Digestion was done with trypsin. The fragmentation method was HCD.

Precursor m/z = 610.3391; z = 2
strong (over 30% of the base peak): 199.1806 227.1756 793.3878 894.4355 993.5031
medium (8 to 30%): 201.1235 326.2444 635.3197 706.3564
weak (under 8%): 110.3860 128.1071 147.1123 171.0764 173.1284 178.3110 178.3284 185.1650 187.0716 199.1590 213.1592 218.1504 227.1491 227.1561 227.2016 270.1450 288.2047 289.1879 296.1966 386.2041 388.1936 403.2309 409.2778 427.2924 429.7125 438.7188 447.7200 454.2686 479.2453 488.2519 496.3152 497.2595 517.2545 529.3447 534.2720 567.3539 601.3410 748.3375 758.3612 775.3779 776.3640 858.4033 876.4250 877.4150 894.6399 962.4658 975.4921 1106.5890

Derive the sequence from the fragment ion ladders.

Converting the precursor at m/z 610.3391 (2+) to neutral mass gives 1218.664 Da.

y ladder from the C-terminus, baseline water + proton = 19.018:
y1 147.1123: +128.0945 = K
y2 218.1504: +71.0381 = A
y3 289.1879: +71.0375 = A
y4 403.2309: +114.0430 = N
y5 534.2720: +131.0411 = M
y6 635.3197: +101.0477 = T
y7 706.3564: +71.0367 = A
y8 793.3878: +87.0314 = S
y9 894.4355: +101.0477 = T
y10 993.5031: +99.0676 = V
y11 1106.5890: +113.0859 = L/I
MH+ - last y ion: 113.08 = L/I

With a proton (1.007) as the starting point, the b ladder from the N-terminus reads:
b2 227.1756: +226.1683 = a mass that would fit L/I + L/I
b3 326.2444: +99.0688 = V
b4 427.2924: +101.0480 = T

So the match is LIVTSATMNAAK, and its mass works out to 1218.664 Da. The steps do not tell L from I, so the letters chosen there are not shown by the ladders.

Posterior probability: 99%
Annotation: {"147.1123": "y1", "185.1650": "internal-IV-CO", "199.1806": "a2", "201.1235": "y2-NH3", "213.1592": "internal-IV", "218.1504": "y2", "227.1756": "b2", "289.1879": "y3", "326.2444": "b3", "386.2041": "y4-NH3", "388.1936": "y8-H2O^2", "403.2309": "y4", "409.2778": "b4-H2O", "427.2924": "b4", "438.7188": "y9-H2O^2", "447.7200": "y9^2", "488.2519": "y10-H2O^2", "496.3152": "b5-H2O", "497.2595": "y10^2", "534.2720": "y5", "567.3539": "b6-H2O", "601.3410": "precursor-H2O^2", "635.3197": "y6", "706.3564": "y7", "775.3779": "y8-H2O", "776.3640": "y8-NH3", "793.3878": "y8", "876.4250": "y9-H2O", "877.4150": "y9-NH3", "894.4355": "y9", "975.4921": "y10-H2O", "993.5031": "y10", "1106.5890": "y11"}